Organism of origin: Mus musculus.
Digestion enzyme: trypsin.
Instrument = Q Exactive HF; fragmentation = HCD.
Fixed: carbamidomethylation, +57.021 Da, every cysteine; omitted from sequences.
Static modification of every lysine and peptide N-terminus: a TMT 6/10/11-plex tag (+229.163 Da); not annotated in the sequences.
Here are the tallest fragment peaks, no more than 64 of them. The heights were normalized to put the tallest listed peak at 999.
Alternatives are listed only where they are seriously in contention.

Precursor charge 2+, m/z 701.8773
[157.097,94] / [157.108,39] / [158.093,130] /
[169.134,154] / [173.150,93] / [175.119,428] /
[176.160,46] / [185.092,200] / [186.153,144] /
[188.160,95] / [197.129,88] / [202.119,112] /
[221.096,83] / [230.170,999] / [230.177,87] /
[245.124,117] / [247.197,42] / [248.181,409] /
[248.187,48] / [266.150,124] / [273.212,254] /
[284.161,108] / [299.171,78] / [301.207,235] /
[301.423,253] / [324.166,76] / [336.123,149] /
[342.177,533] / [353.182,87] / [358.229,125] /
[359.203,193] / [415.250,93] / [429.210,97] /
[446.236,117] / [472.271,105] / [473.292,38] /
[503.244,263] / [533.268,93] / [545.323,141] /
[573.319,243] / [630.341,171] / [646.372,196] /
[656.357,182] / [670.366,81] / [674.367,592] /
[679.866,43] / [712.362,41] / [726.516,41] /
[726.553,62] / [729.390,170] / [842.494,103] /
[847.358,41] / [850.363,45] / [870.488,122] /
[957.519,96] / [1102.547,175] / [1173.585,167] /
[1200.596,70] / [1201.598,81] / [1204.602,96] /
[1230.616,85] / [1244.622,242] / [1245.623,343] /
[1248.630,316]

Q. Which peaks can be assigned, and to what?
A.
157.108  y1-H2O+
158.093  y1-NH3+
175.119  y1+
230.170  whole tag
245.124  y2-NH3+
266.150  int(PVS-H2O)
273.212  a1+
284.161  int(PVS)
301.207  b1+
342.177  y3-NH3+
358.229  b2+
359.203  y3+
415.250  b3+
429.210  y4-NH3+
446.236  y4+
472.271  b4+
533.268  y5+
545.323  a5+
573.319  b5+
646.372  a6+
656.357  b6-H2O+
674.367  b6+
712.362  y7-NH3+
729.390  y7+
842.494  a8+
870.488  b8+
957.519  b9+
1102.547  y12+

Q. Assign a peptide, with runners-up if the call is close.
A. {"AGGGTTPVSSPSR": "firm"}